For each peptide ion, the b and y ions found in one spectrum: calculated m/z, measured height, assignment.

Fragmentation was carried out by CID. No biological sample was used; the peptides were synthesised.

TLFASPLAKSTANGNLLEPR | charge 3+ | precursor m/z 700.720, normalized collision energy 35
201.111 1 <y3^2>
215.139 4 <b2>
257.653 1 <y4^2>
272.172 14 <y2>
314.195 1 <y5^2>
362.207 5 <b3>
371.216 1 <y6^2>
401.214 16 <y3>
433.245 5 <b4>
456.749 3 <y8^2>
465.276 1 <b9^2>
492.267 7 <y9^2>
514.298 17 <y4>
520.277 7 <b5>
559.316 5 <b11^2>
586.307 3 <y11^2>
594.835 5 <b12^2>
617.329 3 <b6>
627.382 7 <y5>
650.354 5 <y12^2>
651.856 3 <b13^2>
680.367 13 <b14^2>
685.873 2 <y13^2>
730.413 1 <b7>
737.388 5 <b15^2>
741.425 3 <y6>
742.415 3 <y14^2>
790.941 45 <y15^2>
793.930 17 <b16^2>
798.447 6 <y7>
801.451 2 <b8>
834.457 27 <y16^2>
850.473 19 <b17^2>
869.976 31 <y17^2>
912.490 14 <y8>
943.510 100 <y18^2>
963.520 3 <b19^2>
983.527 2 <y9>
1000.052 1 <y19^2>
1084.575 1 <y10>
1117.625 1 <b11>
1171.607 1 <y11>
1188.662 1 <b12>
1370.739 1 <y13>
1473.770 1 <b15>
1483.823 1 <y14>

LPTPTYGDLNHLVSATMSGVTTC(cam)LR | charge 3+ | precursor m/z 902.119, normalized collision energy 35
275.144 1 <y4^2>
288.203 2 <y2>
312.192 6 <b3>
375.202 1 <y6^2>
409.245 1 <b4>
447.229 1 <y8^2>
448.234 13 <y3>
510.292 2 <b5>
512.749 1 <y9^2>
549.281 28 <y4>
563.273 1 <y10^2>
598.792 2 <y11^2>
605.299 63 <b11^2>
642.308 2 <y12^2>
650.329 65 <y5>
661.841 65 <b12^2>
673.356 3 <b6>
691.842 3 <y13^2>
711.375 71 <b13^2>
730.377 3 <b7>
748.384 2 <y14^2>
749.397 30 <y6>
754.891 21 <b14^2>
806.419 100 <y7>
816.913 5 <y15^2>
840.933 21 <b16^2>
845.404 17 <b8>
893.451 84 <y8>
906.453 1 <b17^2>
930.477 16 <y17^2>
958.488 3 <b9>
1016.501 11 <y19^2>
1024.491 57 <y9>
1072.531 13 <b10>
1098.033 5 <y20^2>
1125.539 67 <y10>
1129.062 8 <b22^2>
1197.083 67 <y22^2>
1209.077 4 <b23^2>
1209.590 18 <b11>
1265.620 30 <b24^2>
1283.608 75 <y12>
1322.674 3 <b12>
1382.677 41 <y13>
1421.742 6 <b13>
1495.761 5 <y14>
1508.774 2 <b14>
1579.812 1 <b15>
1632.820 1 <y15>
1680.859 1 <b16>
1746.863 1 <y16>
1859.947 1 <y17>
1898.932 1 <b18>

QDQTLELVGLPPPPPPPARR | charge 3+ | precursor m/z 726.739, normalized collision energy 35
244.093 1 <b2>
331.220 1 <y2>
347.211 8 <y6^2>
372.151 2 <b3>
395.738 11 <y7^2>
402.257 2 <y3>
444.264 22 <y8^2>
473.199 2 <b4>
492.791 5 <y9^2>
499.310 3 <y4>
541.317 100 <y10^2>
586.283 4 <b5>
596.363 7 <y5>
597.859 12 <y11^2>
626.370 46 <y12^2>
675.904 27 <y13^2>
693.415 6 <y6>
715.326 15 <b6>
732.446 6 <y14^2>
790.468 2 <y7>
796.967 40 <y15^2>
828.410 4 <b7>
853.509 19 <y16^2>
887.521 9 <y8>
904.033 8 <y17^2>
927.478 9 <b8>
968.062 20 <y18^2>
984.500 5 <b9>
984.574 5 <y9>
1081.626 6 <y10>
1097.584 8 <b10>
1194.636 1 <b11>
1194.711 1 <y11>
1251.732 1 <y12>
1485.795 1 <b14>